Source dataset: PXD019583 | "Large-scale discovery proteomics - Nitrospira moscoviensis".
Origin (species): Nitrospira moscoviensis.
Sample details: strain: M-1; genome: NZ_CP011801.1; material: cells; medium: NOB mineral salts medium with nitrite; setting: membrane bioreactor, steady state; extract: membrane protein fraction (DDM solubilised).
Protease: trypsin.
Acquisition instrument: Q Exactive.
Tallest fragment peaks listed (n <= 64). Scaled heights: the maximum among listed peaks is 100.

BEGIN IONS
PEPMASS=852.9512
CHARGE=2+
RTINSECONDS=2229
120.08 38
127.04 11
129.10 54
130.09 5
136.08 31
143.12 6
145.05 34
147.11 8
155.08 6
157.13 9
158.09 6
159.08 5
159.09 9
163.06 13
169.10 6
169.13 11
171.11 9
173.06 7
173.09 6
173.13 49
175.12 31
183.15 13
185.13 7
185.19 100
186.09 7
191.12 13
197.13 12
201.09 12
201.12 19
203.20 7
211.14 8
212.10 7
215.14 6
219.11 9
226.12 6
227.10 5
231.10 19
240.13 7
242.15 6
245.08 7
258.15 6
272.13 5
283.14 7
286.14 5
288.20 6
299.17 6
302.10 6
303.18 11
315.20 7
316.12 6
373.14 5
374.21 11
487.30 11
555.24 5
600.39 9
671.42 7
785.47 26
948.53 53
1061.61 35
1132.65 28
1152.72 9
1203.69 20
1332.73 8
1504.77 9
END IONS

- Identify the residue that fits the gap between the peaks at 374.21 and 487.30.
  The step is 113.09; leucine or isoleucine (L/I) has residue mass 113.08 and matches it.

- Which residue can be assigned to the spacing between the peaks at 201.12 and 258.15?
  The residue matching the gap of 57.03 is glycine (G), residue mass 57.02.

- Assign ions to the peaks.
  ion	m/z
Imm-Y	136.08
int(IG-CO)	143.12
int(AL-CO)	157.13
y1-NH3	158.09
int(IG)	171.11
int(GD)	173.06
int(EA-CO)	173.09
a2	173.13
y1	175.12
int(AL)	185.13
int(NA)	186.09
int(EA)	201.09
b2	201.12
b3-H2O	240.13
int(LAG)	242.15
int(DE)	245.08
b3	258.15
int(EAA)	272.13
int(NAL)	299.17
int(GDE)	302.10
y3	303.18
int(DEA)	316.12
int(GDEA)	373.14
y4	374.21
y5	487.30
b6-H2O	555.24
y6	600.39
y7	671.42
y8	785.47
y9	948.53
y10	1061.61
y11	1132.65
y12	1203.69
y13	1332.73
y15	1504.77

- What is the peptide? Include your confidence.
  SIGDEAALYNALLAGAR, 99%

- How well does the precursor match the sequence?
  Error in ppm: +2.1 (calculated m/z 852.9494).

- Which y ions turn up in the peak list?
  y1, y3, y4, y5, y6, y7, y8, y9, y10, y11, y12, y13 and y15.